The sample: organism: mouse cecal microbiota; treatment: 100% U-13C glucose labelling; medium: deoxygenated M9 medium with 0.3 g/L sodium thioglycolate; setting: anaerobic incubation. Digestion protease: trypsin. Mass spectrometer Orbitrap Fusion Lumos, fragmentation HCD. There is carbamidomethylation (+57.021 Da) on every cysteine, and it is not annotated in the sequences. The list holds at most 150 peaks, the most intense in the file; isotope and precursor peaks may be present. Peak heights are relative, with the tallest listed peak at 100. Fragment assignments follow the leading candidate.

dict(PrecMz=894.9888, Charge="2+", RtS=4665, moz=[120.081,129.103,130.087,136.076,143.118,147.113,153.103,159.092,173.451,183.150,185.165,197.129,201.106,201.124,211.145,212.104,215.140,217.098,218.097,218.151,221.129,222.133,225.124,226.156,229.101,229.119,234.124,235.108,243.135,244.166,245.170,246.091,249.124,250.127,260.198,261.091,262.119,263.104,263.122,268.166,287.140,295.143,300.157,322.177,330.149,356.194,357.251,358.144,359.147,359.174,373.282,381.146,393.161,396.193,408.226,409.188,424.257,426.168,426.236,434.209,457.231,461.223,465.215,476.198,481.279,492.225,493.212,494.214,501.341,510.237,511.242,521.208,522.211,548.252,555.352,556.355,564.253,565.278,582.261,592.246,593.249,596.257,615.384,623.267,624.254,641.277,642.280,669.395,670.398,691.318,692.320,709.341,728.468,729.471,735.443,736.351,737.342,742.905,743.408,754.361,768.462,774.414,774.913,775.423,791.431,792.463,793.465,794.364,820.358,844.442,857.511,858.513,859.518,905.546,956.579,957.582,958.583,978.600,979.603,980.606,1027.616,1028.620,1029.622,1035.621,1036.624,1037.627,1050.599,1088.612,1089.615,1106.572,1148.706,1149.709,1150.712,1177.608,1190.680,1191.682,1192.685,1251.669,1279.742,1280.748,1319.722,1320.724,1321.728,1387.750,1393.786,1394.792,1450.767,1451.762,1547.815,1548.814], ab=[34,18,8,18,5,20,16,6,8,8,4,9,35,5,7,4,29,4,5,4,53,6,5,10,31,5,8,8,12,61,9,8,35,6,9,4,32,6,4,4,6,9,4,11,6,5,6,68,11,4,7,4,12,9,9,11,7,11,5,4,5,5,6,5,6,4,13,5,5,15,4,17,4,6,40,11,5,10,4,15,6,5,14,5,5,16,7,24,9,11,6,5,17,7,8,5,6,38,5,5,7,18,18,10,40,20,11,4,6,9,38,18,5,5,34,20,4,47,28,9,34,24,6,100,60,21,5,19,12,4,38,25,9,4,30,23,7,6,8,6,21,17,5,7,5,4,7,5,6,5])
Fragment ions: 1035.621 [y10] | 244.166 [y2] | 1036.624 [y10 iso1] | 221.129 [a2] | 978.600 [y9] | 555.352 [y5] | 1148.706 [y11] | 249.124 [b2] | 120.081 [imm. F] | 979.603 [y9 iso1] | 1149.709 [y11 iso1] | 669.395 [y6] | 1037.627 [y10 iso2] | 147.113 [y1] | 129.103 [y1-H2O] | 641.277 [b5] | 510.237 [b4] | 493.212 [b4-NH3] | 393.161 [internal FNM] | 556.355 [y5 iso1] | 409.188 [internal FFN] | 226.156 [y2-H2O] | 245.170 [y2 iso1] | 1150.712 [y11 iso2] | 670.398 [y6 iso1] | 396.193 [b3] | 980.606 [y9 iso2] | 130.087 [y1-NH3] | 1279.742 [y12] | 642.280 [b5 iso1] | 424.257 [internal PLVN] | 768.462 [y7] | 357.251 [y3] | 222.133 [a2 iso1] | 1280.748 [y12 iso1] | 737.342 [b6-NH3] | 250.127 [b2 iso1] | 494.214 [b4-NH3 iso1] | 754.361 [b6] | 624.254 [b5-NH3] | 426.236 [internal NPTL] | 623.267 [b5-H2O] | 736.351 [b6-H2O] | 1393.786 [y13] | 359.174 [internal NML] | 511.242 [b4 iso1] | 492.225 [b4-H2O] | 794.364 [b7-NH3] | 268.166 [internal LGP] | 1394.792 [y13 iso1]
Peptide matches:
#1 TFFNMLGPLVNPTLPK (0.99)
Modifications: none
Molecular formula: C85H133N19O21S
Theoretical neutral mass: 1787.9644 Da
Precursor error: -0.8 ppm
Intensity explained: 43%
Bond coverage: 12 of 15
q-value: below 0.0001